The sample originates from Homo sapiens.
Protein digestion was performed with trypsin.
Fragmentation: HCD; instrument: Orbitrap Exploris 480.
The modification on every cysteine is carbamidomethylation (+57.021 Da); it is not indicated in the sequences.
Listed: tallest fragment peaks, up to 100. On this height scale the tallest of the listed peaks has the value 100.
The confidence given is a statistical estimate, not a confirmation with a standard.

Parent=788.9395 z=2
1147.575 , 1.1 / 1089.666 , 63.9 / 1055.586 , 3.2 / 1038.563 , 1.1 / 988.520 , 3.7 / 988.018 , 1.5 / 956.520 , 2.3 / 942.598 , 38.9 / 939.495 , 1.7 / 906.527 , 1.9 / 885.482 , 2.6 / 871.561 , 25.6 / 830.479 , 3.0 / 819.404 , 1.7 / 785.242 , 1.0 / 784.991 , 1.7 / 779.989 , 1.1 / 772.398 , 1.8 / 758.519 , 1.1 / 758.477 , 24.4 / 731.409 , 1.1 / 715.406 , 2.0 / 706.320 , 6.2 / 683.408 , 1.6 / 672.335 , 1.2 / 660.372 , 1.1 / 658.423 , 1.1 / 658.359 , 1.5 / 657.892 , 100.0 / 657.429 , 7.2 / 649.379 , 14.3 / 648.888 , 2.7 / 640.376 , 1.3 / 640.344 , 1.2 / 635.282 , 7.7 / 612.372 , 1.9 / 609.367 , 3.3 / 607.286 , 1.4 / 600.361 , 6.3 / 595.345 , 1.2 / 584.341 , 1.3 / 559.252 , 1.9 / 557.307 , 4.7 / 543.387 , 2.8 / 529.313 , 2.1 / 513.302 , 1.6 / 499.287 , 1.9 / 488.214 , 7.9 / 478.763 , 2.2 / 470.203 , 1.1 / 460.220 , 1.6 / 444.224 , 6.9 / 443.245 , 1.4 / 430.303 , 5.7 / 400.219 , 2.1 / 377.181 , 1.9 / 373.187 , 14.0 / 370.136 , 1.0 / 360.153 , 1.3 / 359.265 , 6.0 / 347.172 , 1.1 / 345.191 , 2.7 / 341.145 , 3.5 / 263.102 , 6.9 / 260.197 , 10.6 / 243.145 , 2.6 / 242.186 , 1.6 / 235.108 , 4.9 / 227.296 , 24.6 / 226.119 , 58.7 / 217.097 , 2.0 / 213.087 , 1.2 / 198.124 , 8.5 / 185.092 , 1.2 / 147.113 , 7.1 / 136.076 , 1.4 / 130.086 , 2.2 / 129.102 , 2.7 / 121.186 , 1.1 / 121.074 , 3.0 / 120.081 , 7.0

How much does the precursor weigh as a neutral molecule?
1575.864 Da, where the mass equals 2 times (m/z − 1.00728).

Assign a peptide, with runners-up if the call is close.
FDPQFALTNIAVLK
Match probability: 0.99

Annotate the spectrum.
147.113 = y1 | 260.197 = y2 | 359.265 = y3 | 430.303 = y4 | 543.387 = y5 | 657.429 = y6 | 758.477 = y7 | 871.561 = y8 | 942.598 = y9 | 1089.666 = y10 | 609.367 = y11++ | 657.892 = y12++ | 715.406 = y13++ | 263.102 = b2 | 360.153 = b3 | 488.214 = b4 | 635.282 = b5 | 706.320 = b6 | 819.404 = b7 | 1147.575 = b10 | 129.102 = y1-H2O | 130.086 = y1-NH3 | 242.186 = y2-H2O | 600.361 = y11-H2O++ | 648.888 = y12-H2O++ | 649.379 = y12-NH3++ | 470.203 = b4-H2O | 235.108 = a2 | 460.220 = a4 | 607.286 = a5 | 185.092 = internal-DP-CO | 198.124 = internal-PQ-CO | 213.087 = internal-DP | 226.119 = internal-PQ | 341.145 = internal-DPQ | 347.172 = internal-QFA | 373.187 = internal-PQF | 400.219 = internal-ALTN | 444.224 = internal-PQFA | 557.307 = internal-PQFAL | 658.359 = internal-PQFALT | 120.081 = imm. F